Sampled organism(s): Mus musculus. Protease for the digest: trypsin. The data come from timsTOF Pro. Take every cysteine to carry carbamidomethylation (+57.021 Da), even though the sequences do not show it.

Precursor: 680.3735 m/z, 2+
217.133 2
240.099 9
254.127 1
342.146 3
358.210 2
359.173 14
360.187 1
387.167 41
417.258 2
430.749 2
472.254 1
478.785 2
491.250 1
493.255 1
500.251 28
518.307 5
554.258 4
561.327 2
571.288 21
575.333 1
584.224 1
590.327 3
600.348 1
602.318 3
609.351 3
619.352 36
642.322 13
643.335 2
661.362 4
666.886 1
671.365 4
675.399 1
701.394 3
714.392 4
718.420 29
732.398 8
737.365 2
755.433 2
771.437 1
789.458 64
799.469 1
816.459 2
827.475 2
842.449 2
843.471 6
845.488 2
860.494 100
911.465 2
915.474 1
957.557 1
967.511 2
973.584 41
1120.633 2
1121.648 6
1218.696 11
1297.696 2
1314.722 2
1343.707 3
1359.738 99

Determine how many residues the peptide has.
It contains 12 residues.

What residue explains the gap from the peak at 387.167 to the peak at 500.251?
The match is leucine or isoleucine (L/I): gap 113.084, residue mass 113.084.

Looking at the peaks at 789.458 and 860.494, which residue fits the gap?
They sit 71.036 apart, and that matches alanine (A) (residue mass 71.037).

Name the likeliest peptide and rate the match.
[Formyl]-NPFLAAVTTNRK
Probability: 0.90

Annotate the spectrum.
b(2)	240.099
int PFL	358.210
a(3)	359.173
b(3)	387.167
y(3)	417.258
y(8)++	430.749
a(4)	472.254
y(9)-NH3++	478.785
b(4)	500.251
y(4)	518.307
b(5)-NH3	554.258
b(5)	571.288
y(11)-H2O++	600.348
y(5)-NH3	602.318
y(11)++	609.351
y(5)	619.352
b(6)	642.322
parent-H2O++	671.365
y(6)-NH3	701.394
y(6)	718.420
y(7)-H2O	771.437
y(7)	789.458
b(8)	842.449
y(8)-NH3	843.471
y(8)	860.494
y(9)	973.584
y(10)	1120.633
parent	1359.738

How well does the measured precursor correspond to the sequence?
The calculated m/z equals 680.3726; accordingly, the error equals +1.3 ppm.

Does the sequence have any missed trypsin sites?
1, after R11.